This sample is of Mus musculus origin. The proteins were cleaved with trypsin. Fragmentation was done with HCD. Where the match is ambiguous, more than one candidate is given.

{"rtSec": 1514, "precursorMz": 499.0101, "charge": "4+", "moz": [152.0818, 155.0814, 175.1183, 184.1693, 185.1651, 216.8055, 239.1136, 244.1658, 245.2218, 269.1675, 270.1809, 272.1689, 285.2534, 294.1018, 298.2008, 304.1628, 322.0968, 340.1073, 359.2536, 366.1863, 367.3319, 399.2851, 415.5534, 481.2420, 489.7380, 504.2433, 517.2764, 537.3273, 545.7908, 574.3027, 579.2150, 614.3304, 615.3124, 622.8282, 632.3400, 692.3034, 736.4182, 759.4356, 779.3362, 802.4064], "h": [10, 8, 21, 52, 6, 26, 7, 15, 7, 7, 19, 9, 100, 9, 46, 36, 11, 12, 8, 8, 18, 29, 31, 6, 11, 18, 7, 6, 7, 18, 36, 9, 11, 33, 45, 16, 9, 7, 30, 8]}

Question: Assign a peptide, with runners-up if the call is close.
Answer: {"(+42.01)-HC(+57.02)PLKAPGGPEAGAAHKPR": 0.85}

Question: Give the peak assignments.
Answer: 175.1183 (y1+), 272.1689 (y2+), 537.3273 (y4+), 269.1675 (y4++), 736.4182 (y7+), 517.2764 (y10++), 545.7908 (y11++), 574.3027 (y12++), 622.8282 (y13++), 415.5534 (y13+++), 340.1073 (b2+), 322.0968 (b2-H2O+), 366.1863 (b6-H2O++), 152.0818 (a1+)

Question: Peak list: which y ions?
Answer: y1, y2, y4, y7, y10, y11, y12 and y13.